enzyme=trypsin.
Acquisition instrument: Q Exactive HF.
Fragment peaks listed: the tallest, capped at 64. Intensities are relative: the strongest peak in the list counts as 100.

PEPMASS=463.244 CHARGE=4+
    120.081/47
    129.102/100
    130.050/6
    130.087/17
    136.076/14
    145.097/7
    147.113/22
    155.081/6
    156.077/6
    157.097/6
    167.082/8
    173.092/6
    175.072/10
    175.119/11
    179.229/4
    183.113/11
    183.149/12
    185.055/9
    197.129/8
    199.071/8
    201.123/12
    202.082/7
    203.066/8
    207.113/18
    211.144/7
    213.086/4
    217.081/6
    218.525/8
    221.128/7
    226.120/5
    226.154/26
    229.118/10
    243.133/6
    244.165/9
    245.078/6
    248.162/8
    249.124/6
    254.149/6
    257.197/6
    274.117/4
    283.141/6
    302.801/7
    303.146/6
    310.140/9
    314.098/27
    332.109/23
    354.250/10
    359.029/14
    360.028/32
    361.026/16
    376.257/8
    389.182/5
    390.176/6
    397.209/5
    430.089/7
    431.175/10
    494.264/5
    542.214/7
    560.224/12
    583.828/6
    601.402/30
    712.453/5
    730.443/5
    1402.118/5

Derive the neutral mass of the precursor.
1848.947 Da. Working: subtract the proton mass 1.00728 from the m/z, then multiply by 4.

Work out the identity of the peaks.
147.113 (y1+ +K); 248.162 (y2+ +T); 376.257 (y3+ +K); 601.402 (y5+ +PK); 730.443 (y6+ +E); 203.066 (b2+ +DS); 332.109 (b3+ +E); 431.175 (b4+ +V); 560.224 (b5+ +E); 129.102 (y1-H2O+); 130.087 (y1-NH3+); 244.165 (y4-NH3++); 185.055 (b2-H2O+); 314.098 (b3-H2O+); 542.214 (b5-H2O+); 175.072 (a2+); 202.082 (int. GGS); 354.250 (int. PKK); 120.081 (immonium F)

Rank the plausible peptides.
{"DSEVEIVGGSFEPKKTK": 0.99}

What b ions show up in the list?
b2, b3, b4 and b5.

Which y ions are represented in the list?
y1, y2, y3, y5 and y6.

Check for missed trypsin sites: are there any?
Yes, 2; the enzyme did not cut after K14 and K15.

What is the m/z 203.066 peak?
The peak at m/z 203.066 is b2+: the first 2 residues (DS), charge 1+.